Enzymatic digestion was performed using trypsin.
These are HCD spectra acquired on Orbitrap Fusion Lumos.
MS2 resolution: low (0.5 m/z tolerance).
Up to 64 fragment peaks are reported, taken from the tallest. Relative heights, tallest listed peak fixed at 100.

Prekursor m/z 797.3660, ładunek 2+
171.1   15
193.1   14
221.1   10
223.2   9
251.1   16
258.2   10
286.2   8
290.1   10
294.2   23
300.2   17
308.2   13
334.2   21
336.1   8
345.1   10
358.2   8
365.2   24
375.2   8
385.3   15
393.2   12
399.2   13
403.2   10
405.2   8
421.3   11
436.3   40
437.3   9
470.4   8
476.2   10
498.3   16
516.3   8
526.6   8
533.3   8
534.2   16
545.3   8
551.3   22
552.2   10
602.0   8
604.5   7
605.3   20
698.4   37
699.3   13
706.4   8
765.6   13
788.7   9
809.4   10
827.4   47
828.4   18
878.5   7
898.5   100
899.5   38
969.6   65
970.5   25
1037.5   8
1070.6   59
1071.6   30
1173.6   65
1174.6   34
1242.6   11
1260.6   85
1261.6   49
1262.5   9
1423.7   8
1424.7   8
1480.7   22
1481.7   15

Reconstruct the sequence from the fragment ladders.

The precursor appears at m/z 797.3660 with charge 2+; its neutral mass is 1592.717 Da.

Series: y; read from: C-terminus; start: water plus a proton (19.018):
y2 294.2: +275.2 = a gap, perhaps C(+57.02) + D, or F + K/Q, or K/Q + M(+15.99)
y3 365.2: +71.0 = A
y4 436.3: +71.1 = A
y5 551.3: +115.0 = D
y6 698.4: +147.1 = F
y7 827.4: +129.0 = E
y8 898.5: +71.1 = A
y9 969.6: +71.1 = A
y10 1070.6: +101.0 = T
y11 1173.6: +103.0 = C
y12 1260.6: +87.0 = S
y13 1423.7: +163.1 = Y
y14 1480.7: +57.0 = G
Spacing between the final y ion and MH+: 113.0 = L/I

From the N-terminus, the b series, with one proton (1.007) as its origin:
b2 171.1: +170.1 = a gap, perhaps A + V, or G + L/I
b3 334.2: +163.1 = Y
b4 421.3: +87.1 = S

Reading, N- to C-terminus: LGYSCTAAEFDAA<gap 275.2> (unresolved stretches are given as masses). L is written for L/I.

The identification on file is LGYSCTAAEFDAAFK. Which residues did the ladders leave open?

Gap 275.2 -> FK (275.163)
Total: 1592.718 Da calculated, 1592.717 Da from the precursor.

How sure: confident
Assignments:
- 171.1: b2+
- 294.2: y2+
- 334.2: b3+
- 365.2: y3+
- 393.2: a4+
- 403.2: b4-H2O+
- 421.3: b4+
- 436.3: y4+
- 437.3: y4+ isotope
- 533.3: y5-H2O+
- 534.2: y5-NH3+
- 551.3: y5+
- 552.2: y5+ isotope
- 698.4: y6+
- 699.3: y6+ isotope
- 788.7: precursor-H2O++
- 827.4: y7+
- 828.4: y7+ isotope
- 878.5: b9-H2O+
- 898.5: y8+
- 899.5: y8+ isotope
- 969.6: y9+
- 970.5: y9+ isotope
- 1070.6: y10+
- 1071.6: y10+ isotope
- 1173.6: y11+
- 1174.6: y11+ isotope
- 1242.6: y12-H2O+
- 1260.6: y12+
- 1261.6: y12+ isotope
- 1423.7: y13+
- 1424.7: y13+ isotope
- 1480.7: y14+
- 1481.7: y14+ isotope